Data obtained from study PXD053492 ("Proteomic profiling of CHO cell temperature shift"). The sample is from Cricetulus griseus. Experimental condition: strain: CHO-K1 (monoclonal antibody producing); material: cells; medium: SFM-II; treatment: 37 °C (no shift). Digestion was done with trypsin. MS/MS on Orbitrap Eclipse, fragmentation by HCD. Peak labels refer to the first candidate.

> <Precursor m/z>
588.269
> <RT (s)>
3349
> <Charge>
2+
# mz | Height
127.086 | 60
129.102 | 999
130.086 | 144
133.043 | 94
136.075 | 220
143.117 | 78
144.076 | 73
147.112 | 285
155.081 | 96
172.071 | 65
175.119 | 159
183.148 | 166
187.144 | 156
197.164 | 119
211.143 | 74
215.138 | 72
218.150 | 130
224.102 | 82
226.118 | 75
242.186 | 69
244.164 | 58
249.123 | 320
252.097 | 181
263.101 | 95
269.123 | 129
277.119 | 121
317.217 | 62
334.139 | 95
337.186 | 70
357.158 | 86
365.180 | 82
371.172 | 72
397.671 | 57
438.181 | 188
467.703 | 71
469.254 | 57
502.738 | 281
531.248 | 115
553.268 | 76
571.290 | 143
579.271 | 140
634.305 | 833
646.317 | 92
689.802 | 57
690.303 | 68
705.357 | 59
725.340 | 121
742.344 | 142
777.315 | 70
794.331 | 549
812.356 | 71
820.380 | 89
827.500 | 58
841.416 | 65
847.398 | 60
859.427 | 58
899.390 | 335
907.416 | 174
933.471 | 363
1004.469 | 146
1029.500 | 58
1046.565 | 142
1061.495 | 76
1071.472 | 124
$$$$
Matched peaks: 147.112 = y1 | 438.181 = y3 | 634.305 = y5 | 794.331 = y6 | 397.671 = y6(2+) | 907.416 = y7 | 1004.469 = y8 | 502.738 = y8(2+) | 1061.495 = y9 | 531.248 = y9(2+) | 172.071 = b2 | 269.123 = b3 | 129.102 = y1-H2O | 130.086 = y1-NH3 | 777.315 = y6-NH3 | 252.097 = b3-NH3 | 365.180 = b4-NH3 | 144.076 = a2 | 579.271 = p-H2O(2+) | 357.158 = internal C(+57.02)PV | 371.172 = internal PLC(+57.02) | 133.043 = Imm-C(cam)
Peptide call: NGPLC(+57.02)PVC(+57.02)MK
Match confidence: confident
Formula: C48H82N14O14S3; Calculated monoisotopic mass: 1174.5297 Da; Explained intensity: 51%; Bond coverage: 7 of 9; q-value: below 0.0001; Order taken from the database: P6-V7, C8-M9
Likely also present: KILDDIC(+57.02)VAK, 2+, precursor 587.83. Ions: 218.150 = y2 | 242.186 = b2 | 317.217 = y3 | 705.357 = y6 | 820.380 = y7 | 933.471 = y8